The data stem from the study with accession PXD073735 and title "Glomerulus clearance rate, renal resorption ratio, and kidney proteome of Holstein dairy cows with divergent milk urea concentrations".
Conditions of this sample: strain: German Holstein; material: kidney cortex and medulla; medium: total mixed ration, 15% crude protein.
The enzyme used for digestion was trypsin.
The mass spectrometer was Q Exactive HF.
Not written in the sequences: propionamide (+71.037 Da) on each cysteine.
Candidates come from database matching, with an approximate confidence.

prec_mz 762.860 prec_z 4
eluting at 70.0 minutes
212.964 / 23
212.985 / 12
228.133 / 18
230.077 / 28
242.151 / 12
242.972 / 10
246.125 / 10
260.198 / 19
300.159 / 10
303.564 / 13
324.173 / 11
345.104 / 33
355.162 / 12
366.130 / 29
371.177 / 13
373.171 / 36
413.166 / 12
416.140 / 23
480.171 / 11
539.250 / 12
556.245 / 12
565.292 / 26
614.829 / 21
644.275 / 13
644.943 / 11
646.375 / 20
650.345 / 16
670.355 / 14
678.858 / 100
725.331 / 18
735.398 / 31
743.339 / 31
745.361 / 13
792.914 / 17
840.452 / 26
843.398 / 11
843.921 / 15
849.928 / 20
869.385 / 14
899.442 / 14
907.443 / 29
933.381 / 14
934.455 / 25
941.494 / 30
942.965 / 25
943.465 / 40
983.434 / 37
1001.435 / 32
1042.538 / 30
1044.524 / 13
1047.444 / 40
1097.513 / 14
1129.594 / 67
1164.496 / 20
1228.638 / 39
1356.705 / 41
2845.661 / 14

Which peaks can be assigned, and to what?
{"y2": 260.198, "y6": 646.375, "y8": 840.452, "y9": 941.494, "y10": 1042.538, "y11": 1129.594, "y11 2+": 565.292, "y12": 1228.638, "y12 2+": 614.829, "y13 2+": 650.345, "y14": 1356.705, "y14 2+": 678.858, "y15 2+": 735.398, "y16 2+": 792.914, "y17 2+": 849.928, "y18 2+": 907.443, "y19 2+": 942.965, "b4": 373.171, "b6": 644.275, "b7": 743.339, "b11": 1001.435, "b12": 1164.496, "y14-NH3 2+": 670.355, "y19-NH3 2+": 934.455, "b4-H2O": 355.162, "b7-H2O": 725.331, "b9-H2O": 869.385, "b11-H2O": 983.434, "internal-GAV": 228.133, "internal-DN": 230.077, "internal-IGA": 242.151, "internal-DND": 345.104, "internal-ADND": 416.140, "y19 2+ iso1": 943.465}

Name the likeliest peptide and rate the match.
* VGDTPCVGSGGYADNDIGAVSTTGHGESILK 99%

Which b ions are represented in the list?
b4, b6, b7, b11 and b12.

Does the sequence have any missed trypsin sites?
Count: 0.